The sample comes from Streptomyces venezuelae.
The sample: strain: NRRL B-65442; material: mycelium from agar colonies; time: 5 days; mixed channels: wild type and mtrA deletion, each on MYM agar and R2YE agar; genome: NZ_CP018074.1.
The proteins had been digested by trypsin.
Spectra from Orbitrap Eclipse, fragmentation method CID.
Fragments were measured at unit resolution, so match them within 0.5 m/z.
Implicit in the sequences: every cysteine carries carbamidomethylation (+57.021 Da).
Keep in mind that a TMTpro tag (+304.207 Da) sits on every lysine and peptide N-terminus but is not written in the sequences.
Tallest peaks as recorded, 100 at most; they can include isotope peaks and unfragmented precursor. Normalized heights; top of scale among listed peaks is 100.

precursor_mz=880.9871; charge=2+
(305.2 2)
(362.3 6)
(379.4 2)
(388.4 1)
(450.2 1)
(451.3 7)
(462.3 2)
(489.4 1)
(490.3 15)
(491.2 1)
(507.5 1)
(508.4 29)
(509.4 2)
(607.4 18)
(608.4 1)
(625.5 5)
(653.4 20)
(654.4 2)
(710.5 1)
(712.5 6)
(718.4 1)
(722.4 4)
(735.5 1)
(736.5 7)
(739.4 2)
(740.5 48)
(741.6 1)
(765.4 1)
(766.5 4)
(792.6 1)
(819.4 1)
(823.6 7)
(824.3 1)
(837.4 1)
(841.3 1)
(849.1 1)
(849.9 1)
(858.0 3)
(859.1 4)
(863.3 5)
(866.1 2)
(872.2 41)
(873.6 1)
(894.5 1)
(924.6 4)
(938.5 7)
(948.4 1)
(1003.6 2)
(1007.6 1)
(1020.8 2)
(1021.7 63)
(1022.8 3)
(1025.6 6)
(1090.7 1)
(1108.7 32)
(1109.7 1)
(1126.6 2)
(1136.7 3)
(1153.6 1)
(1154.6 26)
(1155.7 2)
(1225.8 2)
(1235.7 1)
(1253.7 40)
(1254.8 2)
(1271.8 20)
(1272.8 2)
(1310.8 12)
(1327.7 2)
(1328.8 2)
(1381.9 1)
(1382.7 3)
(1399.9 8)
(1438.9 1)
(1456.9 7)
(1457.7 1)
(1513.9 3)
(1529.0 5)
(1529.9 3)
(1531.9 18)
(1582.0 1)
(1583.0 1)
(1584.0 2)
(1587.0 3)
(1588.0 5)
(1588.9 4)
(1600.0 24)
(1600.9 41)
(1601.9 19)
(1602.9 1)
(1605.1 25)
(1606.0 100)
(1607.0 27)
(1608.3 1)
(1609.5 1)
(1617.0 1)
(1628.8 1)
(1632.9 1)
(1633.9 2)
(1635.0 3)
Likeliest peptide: GQYSPTSEVGK (confidence 99%)
Modified residues: only the fixed ones
Molecular formula: C65[13C]14H127N15[15N]4O25
Error: -0.3 ppm
Matched intensity: 56%
Bonds covered: 10 of 10
Neutral mass: 1759.960 Da
Residues whose order the peaks leave open: none
Peak identities: b1 362.3; y1 451.3; a2 462.3; b2 490.3; b2 13C 491.2; y2 508.4; y2 13C 509.4; y3 607.4; y3 13C 608.4; a3 625.5; b3 653.4; b3 13C 654.4; a4 712.5; b4-H2O 722.4; y4 736.5; b4 740.5; b4 13C 741.6; y5 823.6; p-H2O(2+) 872.2; y6 924.6; b6 938.5; y7-H2O 1003.6; y7 1021.7; y7 13C 1022.8; b7 1025.6; y8 1108.7; y8 13C 1109.7; b8-H2O 1136.7; b8 1154.6; b8 13C 1155.7; a9 1225.8; b9 1253.7; y9 1271.8; y9 13C 1272.8; b10 1310.8; y10-NH3 1382.7; y10 1399.9